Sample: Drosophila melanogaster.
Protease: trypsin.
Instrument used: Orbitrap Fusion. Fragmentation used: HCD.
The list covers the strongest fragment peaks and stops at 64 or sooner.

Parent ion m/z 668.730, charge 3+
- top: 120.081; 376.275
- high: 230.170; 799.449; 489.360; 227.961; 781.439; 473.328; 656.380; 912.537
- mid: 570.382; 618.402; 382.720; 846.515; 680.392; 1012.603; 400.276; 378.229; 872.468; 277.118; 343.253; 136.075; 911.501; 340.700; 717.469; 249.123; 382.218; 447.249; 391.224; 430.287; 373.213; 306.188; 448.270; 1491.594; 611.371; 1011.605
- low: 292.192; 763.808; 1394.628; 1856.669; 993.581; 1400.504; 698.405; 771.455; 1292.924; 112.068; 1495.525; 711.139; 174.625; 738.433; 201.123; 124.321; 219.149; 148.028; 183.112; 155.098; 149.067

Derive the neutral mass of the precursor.
By the relation M = (m/z − 1.00728) × 3, M is 2003.168 Da.

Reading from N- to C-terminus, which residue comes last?
Lysine, K.

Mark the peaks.
376.275 y1 +K(+229.16)
489.360 y2 +L
618.402 y3 +E
717.469 y4 +V
846.515 y5 +E
993.581 y6 +F
343.253 b1 +(+229.16)-I
400.276 b2 +G
611.371 b4 +PN
698.405 b5 +S
799.449 b6 +T
912.537 b7 +L
1011.605 b8 +V
680.392 b5-H2O
781.439 b6-H2O
771.455 a6
249.123 int. FE-CO
277.118 int. FE
120.081 F immonium
230.170 cleaved tag

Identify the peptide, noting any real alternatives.
(+229.16)-IGPNSTLVFEVELK(+229.16) - 99%

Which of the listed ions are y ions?
y1, y2, y3, y4, y5 and y6.